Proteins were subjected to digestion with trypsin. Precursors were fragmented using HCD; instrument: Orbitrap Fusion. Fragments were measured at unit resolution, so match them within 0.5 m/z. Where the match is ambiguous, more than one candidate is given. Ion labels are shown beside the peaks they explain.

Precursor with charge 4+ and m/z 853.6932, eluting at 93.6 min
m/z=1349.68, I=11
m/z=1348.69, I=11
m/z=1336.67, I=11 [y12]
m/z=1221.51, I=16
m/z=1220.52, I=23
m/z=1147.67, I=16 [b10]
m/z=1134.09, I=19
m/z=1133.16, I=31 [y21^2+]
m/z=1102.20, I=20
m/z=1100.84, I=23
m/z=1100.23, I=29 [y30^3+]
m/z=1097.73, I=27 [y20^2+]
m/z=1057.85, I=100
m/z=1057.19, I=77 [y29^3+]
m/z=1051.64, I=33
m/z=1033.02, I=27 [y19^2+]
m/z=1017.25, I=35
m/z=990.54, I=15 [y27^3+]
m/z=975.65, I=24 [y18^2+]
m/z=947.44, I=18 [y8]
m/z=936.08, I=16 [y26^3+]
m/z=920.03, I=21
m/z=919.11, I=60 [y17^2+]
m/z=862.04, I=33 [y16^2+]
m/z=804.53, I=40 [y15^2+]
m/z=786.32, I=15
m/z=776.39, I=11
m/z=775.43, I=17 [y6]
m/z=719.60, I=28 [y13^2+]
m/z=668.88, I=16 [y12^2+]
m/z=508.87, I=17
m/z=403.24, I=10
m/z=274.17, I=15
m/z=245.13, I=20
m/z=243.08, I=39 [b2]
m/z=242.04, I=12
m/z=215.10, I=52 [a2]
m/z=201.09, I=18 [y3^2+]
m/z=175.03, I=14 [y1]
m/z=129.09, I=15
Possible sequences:
1. LESNYLRGTIAEDLNDGLTGGFKGDNFLLIR (confidence 0.99)
Mods: none
Elemental formula: C151H239N41O49
Precursor mass error: -1.0 ppm
Share of listed intensity explained: 59%
Cleavages seen: 17 of 30
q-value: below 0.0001
Observed mass: 3410.744 Da
Order not fixed by the main ion series: S3-N4, L6-I10, G17-L18, G20-K23, G24-D25, N26-L28